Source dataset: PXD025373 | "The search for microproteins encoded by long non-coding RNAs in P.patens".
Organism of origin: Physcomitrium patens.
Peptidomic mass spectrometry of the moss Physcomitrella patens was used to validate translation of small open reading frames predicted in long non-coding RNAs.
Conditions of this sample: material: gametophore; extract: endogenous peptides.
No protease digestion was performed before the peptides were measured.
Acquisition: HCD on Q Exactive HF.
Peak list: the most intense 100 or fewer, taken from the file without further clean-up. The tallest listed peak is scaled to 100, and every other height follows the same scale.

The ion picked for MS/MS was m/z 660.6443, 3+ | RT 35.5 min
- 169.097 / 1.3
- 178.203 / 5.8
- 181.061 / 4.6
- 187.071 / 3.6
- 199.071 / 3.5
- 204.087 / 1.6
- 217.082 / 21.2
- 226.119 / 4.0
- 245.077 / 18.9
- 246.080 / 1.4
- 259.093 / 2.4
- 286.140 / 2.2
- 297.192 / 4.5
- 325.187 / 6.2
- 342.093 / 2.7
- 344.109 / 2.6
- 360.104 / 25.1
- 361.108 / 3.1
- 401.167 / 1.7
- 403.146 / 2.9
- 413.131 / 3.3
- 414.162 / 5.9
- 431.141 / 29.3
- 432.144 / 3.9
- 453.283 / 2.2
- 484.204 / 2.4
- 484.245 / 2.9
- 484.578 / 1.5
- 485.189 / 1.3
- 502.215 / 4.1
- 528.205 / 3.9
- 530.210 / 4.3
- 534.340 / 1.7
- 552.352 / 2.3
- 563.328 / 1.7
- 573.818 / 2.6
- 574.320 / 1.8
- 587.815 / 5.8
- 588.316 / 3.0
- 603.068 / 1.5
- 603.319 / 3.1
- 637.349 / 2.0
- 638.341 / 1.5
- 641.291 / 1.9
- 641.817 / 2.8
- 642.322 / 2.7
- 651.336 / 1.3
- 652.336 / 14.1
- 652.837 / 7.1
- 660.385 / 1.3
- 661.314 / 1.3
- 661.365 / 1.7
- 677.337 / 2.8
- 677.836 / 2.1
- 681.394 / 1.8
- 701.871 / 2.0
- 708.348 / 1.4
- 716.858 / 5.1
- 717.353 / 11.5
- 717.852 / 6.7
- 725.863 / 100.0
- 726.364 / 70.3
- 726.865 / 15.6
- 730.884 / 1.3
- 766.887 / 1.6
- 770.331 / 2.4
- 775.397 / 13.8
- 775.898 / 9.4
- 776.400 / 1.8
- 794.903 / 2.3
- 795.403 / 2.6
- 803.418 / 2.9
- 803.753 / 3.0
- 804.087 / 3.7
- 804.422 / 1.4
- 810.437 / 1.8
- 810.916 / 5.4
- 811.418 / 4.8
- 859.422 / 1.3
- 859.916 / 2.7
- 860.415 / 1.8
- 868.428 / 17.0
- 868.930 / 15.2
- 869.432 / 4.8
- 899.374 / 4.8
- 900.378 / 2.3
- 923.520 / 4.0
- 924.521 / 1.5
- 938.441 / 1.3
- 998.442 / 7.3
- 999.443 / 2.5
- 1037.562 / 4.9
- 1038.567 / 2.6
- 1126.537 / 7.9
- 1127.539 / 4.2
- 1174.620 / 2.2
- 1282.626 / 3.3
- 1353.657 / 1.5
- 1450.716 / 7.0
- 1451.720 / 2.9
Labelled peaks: internal PA 169.097 | internal DA 187.071 | a2 217.082 | internal PAG 226.119 | b2 245.077 | b2 13C 246.080 | y2-H2O 259.093 | internal DAV 286.140 | internal VPAG 325.187 | b3-H2O 342.093 | b3 360.104 | b3 13C 361.108 | a4 403.146 | b4-H2O 413.131 | y3 414.162 | b4 431.141 | b4 13C 432.144 | internal PAGVK 453.283 | a5 502.215 | y4 528.205 | b5 530.210 | internal PAGVKV 552.352 | y5 641.291 | y11^2 641.817 | y11^2 13C 642.322 | y12^2 677.337 | y12^2 13C 677.836 | y13-H2O^2 716.858 | y13-NH3^2 717.353 | y13-NH3^2 13C 717.852 | y13^2 725.863 | y13^2 13C 726.364 | y13^2 13C2 726.865 | y14-NH3^2 766.887 | y6 770.331 | y14^2 775.397 | y14^2 13C 775.898 | y14^2 13C2 776.400 | y15^2 810.916 | y15^2 13C 811.418 | y16-H2O^2 859.422 | y16-NH3^2 859.916 | y16-NH3^2 13C 860.415 | y16^2 868.428 | y16^2 13C 868.930 | y16^2 13C2 869.432 | y7 899.374 | y7 13C 900.378 | y8 998.442 | y8 13C 999.443 | y9 1126.537 | y9 13C 1127.539 | y11 1282.626 | y12 1353.657 | y13 1450.716 | y13 13C 1451.720
Likeliest peptide: DEDAVPAGVKVEEINHEE (confidence 0.99)
Mods: none
Chemical formula: C83H130N22O34
Bond coverage: 13 of 17
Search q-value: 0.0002
Protein: Plastocyanin (LOC112274486, A9RT82)
Observed mass: 1978.911 Da
Residues whose order the peaks leave open: D1-E2, G8-V9, H16-E18